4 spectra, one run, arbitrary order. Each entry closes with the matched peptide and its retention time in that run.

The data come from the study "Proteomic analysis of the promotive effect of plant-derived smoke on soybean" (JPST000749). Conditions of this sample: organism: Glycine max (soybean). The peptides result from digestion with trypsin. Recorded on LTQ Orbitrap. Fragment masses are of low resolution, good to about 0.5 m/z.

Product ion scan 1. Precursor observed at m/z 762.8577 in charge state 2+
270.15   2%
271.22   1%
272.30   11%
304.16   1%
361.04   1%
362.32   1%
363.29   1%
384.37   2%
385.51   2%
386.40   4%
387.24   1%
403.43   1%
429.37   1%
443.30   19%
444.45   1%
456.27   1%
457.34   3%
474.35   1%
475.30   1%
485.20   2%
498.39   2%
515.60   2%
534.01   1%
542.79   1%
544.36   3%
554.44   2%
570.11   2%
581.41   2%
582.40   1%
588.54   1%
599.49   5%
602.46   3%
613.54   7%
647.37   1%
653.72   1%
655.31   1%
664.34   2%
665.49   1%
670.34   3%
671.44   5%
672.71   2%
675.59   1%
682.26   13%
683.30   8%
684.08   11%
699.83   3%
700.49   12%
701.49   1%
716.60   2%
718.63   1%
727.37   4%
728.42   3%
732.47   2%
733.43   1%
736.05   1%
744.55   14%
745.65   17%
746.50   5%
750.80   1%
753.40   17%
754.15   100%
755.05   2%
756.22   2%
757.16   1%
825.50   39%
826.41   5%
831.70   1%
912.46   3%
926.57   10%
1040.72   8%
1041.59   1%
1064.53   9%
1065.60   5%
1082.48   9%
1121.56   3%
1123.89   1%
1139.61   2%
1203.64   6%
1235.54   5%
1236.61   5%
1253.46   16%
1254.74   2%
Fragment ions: 272.30 (y2), 386.40 (y3), 387.24 (y3 13C), 443.30 (y4), 444.45 (y4 13C), 457.34 (a4), 485.20 (b4), 599.49 (b5), 602.46 (y11²⁺), 613.54 (y6), 682.26 (b6-H2O), 684.08 (y12²⁺), 700.49 (b6), 701.49 (b6 13C), 727.37 (y13²⁺), 754.15 (precursor-H2O²⁺), 825.50 (y8), 826.41 (y8 13C), 912.46 (b8), 926.57 (y9), 1040.72 (y10), 1041.59 (y10 13C), 1064.53 (b10-H2O), 1082.48 (b10), 1121.56 (b11-H2O), 1203.64 (y11), 1235.54 (b12-H2O), 1236.61 (b12-NH3), 1253.46 (b12)
Candidate: ASYYNTPDGLGNPR
Est. probability: 99%
Retention time: 25.4 min

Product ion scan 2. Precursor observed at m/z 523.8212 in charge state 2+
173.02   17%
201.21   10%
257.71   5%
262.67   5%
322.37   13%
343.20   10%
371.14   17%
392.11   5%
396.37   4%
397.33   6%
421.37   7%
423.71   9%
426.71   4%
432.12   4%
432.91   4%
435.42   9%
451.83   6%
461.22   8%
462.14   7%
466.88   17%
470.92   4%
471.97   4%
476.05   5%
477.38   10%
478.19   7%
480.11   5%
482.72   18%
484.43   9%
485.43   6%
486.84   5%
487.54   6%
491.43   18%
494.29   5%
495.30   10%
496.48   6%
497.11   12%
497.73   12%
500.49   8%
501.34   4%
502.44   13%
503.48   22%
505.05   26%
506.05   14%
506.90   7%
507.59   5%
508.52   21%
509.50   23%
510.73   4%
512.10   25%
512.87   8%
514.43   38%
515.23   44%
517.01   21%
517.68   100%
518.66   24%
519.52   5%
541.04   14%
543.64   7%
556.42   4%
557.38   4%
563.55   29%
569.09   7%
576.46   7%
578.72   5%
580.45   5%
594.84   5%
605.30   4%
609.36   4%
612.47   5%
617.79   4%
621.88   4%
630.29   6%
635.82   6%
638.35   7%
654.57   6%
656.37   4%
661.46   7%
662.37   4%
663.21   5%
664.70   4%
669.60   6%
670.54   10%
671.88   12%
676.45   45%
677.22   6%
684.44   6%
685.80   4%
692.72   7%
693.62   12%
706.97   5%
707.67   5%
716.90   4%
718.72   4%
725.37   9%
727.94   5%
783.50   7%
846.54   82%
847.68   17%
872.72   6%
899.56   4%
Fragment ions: 173.02 (a2), 201.21 (b2), 322.37 (y2), 371.14 (b4), 423.71 (y7²⁺), 435.42 (y3), 484.43 (b5), 515.23 (precursor-H2O²⁺), 563.55 (y4), 612.47 (b6), 676.45 (y5), 725.37 (b7), 846.54 (y7), 847.68 (y7 13C)
Candidate: TVGILQLFR
Est. probability: 98%
Retention time: 55.9 min

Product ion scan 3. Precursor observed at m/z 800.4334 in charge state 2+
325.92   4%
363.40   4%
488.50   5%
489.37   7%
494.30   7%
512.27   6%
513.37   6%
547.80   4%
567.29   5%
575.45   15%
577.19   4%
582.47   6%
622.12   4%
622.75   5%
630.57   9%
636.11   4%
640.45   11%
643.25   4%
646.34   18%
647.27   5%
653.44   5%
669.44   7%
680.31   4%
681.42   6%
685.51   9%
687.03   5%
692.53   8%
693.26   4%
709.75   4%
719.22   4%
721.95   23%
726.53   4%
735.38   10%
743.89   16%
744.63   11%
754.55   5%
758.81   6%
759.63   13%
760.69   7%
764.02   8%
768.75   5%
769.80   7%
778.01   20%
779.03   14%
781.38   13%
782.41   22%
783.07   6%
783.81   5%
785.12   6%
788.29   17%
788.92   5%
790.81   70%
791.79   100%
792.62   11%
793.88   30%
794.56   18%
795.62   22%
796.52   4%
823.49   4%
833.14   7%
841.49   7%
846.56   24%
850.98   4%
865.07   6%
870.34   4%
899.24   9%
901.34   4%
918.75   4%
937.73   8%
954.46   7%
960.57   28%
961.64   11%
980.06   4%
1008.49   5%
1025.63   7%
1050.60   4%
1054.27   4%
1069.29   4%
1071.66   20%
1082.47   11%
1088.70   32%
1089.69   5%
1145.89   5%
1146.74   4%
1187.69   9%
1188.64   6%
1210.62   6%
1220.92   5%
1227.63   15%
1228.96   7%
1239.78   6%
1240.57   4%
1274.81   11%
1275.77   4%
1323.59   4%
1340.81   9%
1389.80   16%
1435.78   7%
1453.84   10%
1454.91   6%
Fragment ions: 488.50 (y4), 494.30 (b5-H2O), 512.27 (b5), 575.45 (y5), 640.45 (b6), 646.34 (y6), 647.27 (y6 13C), 743.89 (y14²⁺), 754.55 (b7), 759.63 (y7), 760.69 (y7 13C), 791.79 (precursor-H2O²⁺), 823.49 (b8-H2O), 841.49 (b8), 846.56 (y8), 954.46 (b9), 960.57 (y9), 961.64 (y9 13C), 1008.49 (b10-NH3), 1025.63 (b10), 1071.66 (y10-NH3), 1088.70 (y10), 1089.69 (y10 13C), 1187.69 (y11), 1188.64 (y11 13C), 1210.62 (b12-NH3), 1227.63 (b12), 1274.81 (y12), 1275.77 (y12 13C), 1340.81 (b13), 1389.80 (y13), 1435.78 (b14-H2O), 1453.84 (b14), 1454.91 (b14 13C)
Candidate: LPDSVQNSLASDLLK
Est. probability: 99%
Retention time: 47.4 min

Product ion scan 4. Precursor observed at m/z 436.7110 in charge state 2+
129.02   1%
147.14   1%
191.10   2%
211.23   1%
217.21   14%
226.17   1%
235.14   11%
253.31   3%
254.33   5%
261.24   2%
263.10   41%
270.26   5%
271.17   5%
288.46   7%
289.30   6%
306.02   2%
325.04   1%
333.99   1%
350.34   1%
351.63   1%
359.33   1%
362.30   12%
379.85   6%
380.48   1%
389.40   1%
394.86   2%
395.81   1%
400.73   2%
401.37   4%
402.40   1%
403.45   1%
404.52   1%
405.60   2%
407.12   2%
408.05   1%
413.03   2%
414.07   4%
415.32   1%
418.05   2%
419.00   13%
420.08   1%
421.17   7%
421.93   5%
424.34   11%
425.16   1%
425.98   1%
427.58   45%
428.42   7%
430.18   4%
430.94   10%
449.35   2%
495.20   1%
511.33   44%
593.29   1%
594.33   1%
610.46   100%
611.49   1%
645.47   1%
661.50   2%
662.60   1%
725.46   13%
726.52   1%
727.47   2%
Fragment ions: 235.14 (a2), 263.10 (b2), 362.30 (b3), 424.34 (y3), 425.16 (y3 13C), 427.58 (precursor-H2O²⁺), 449.35 (b4), 511.33 (y4), 610.46 (y5), 611.49 (y5 13C), 725.46 (y6), 726.52 (y6 13C)
Candidate: FDVSYNK
Est. probability: 99%
Retention time: 19.1 min